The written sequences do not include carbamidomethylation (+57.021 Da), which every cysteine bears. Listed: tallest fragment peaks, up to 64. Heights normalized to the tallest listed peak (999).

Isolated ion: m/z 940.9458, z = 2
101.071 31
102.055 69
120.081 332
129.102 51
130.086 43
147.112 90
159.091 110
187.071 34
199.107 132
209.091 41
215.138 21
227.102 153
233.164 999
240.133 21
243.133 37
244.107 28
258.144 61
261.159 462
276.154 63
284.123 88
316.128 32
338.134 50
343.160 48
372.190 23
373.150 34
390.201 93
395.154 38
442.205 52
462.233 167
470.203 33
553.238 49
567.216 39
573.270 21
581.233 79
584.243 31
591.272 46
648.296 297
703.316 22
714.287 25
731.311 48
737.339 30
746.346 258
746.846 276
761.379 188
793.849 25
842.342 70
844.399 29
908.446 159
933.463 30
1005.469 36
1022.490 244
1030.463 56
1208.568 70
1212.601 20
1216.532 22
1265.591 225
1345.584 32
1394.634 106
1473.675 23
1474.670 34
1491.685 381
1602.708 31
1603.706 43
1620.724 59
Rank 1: FIEPEGWNFLGEWEK, probability 0.99
Chemical formula: C91H121N19O25; Share of listed intensity explained: 89%; Bonds covered: 13 of 14; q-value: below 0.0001; Source protein: Myoferlin-like isoform X1 (LOC116291256, A0A6P8HCV5); Position in protein: 923-937; Precursor neutral mass: 1879.877 Da
Annotation: 147.112 y1; 276.154 y2; 462.233 y3; 591.272 y4; 648.296 y5; 761.379 y6; 908.446 y7; 1022.490 y8; 1208.568 y9; 1265.591 y10; 1394.634 y11; 1491.685 y12; 746.346 y12 2+; 1620.724 y13; 261.159 b2; 390.201 b3; 129.102 y1-H2O; 130.086 y1-NH3; 258.144 y2-H2O; 573.270 y4-H2O; 1005.469 y8-NH3; 1473.675 y12-H2O; 1474.670 y12-NH3; 737.339 y12-H2O 2+; 1602.708 y13-H2O; 1603.706 y13-NH3; 372.190 b3-H2O; 233.164 a2; 187.071 int EG; 199.107 int EP-CO; 209.091 int EP-H2O; 215.138 int IE-CO; 227.102 int EP; 243.133 int IE; 244.107 int GW; 284.123 int PEG; 316.128 int EW; 373.150 int EGW; 470.203 int PEGW; 584.243 int PEGWN; 731.311 int PEGWNF; 102.055 Imm-E; 120.081 Imm-F; 159.091 Imm-W; 746.846 y12 2+ iso1

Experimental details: This one is from Actinia fragacea. The peptides come from proteins digested with trypsin. Mass spectrometer used: Q Exactive HF.